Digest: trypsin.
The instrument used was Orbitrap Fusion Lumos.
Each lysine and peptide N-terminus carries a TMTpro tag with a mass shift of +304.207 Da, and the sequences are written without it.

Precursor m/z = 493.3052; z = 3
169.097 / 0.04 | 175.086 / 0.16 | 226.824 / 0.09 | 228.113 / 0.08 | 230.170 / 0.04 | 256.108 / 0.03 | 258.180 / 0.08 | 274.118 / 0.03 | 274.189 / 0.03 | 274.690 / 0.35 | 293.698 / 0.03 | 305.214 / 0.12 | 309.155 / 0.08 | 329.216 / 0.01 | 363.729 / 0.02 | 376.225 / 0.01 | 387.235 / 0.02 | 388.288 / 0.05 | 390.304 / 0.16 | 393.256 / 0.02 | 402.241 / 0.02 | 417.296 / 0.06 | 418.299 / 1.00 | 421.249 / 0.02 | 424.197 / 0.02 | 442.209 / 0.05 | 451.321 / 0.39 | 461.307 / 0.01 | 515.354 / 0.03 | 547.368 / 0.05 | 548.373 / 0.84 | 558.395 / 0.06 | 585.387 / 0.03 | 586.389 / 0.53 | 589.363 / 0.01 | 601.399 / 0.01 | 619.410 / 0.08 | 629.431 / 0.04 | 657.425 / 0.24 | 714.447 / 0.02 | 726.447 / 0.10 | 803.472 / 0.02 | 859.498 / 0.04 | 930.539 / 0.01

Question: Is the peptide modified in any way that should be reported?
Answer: No, none.

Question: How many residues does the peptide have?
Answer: Number of residues: 8.

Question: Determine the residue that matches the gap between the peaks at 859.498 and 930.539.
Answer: Spacing 71.041 -> alanine (A), residue mass 71.037.

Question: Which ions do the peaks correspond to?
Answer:
169.097: int. PA
256.108: int. SW-18
274.118: int. SW
274.690: y2^2
305.214: cleaved tag
390.304: a1
418.299: b1
442.209: int. PASW
451.321: y1
515.354: b2
548.373: y2
558.395: a3
586.389: b3
601.399: y3-18
619.410: y3
859.498: b5
930.539: b6

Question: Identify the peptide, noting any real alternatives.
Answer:
- IPASWAPK, almost certain

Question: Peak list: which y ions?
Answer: y1, y2 and y3.